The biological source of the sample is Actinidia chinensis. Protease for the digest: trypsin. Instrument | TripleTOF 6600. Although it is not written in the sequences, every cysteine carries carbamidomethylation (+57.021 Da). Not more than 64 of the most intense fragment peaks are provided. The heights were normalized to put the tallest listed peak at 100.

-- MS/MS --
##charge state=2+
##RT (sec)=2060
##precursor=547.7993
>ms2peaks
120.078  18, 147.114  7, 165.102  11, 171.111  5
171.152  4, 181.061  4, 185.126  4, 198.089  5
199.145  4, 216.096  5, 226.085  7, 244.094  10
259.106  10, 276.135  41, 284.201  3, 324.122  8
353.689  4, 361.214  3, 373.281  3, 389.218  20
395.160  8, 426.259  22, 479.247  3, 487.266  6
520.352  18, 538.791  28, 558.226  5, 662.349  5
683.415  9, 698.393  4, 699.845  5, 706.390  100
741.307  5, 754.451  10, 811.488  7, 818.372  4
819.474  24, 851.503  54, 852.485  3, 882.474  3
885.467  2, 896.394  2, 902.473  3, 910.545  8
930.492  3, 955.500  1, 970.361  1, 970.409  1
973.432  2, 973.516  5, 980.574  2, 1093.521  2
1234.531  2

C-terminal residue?
K, lysine.

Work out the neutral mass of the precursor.
Neutral mass = 2 × (m/z − 1.00728) = 1093.584 Da.

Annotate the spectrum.
y1	147.11
a2	216.10
b2-H2O	226.09
b2	244.09
b3-NH3	324.12
y3	373.28
b4-NH3	395.16
y7^2	426.26
y4	520.35
precursor-H2O^2	538.79
b5-NH3	558.23
y5	683.42
y6	754.45
b7-NH3	818.37
y7	851.50

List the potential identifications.
QDPAYFILK 99%

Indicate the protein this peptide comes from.
UDP-glucuronate decarboxylase (CEY00_Acc32143, A0A2R6P7A2), residues 158 to 166; number of other genes with the same peptide: 1.

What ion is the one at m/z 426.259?
The ion at m/z 426.259 is y7^2, corresponding to the last 7 residues (PAYFILK), charge 2+.

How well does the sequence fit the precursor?
Using the theoretical m/z of 547.7977, one obtains an error of +3.0 ppm.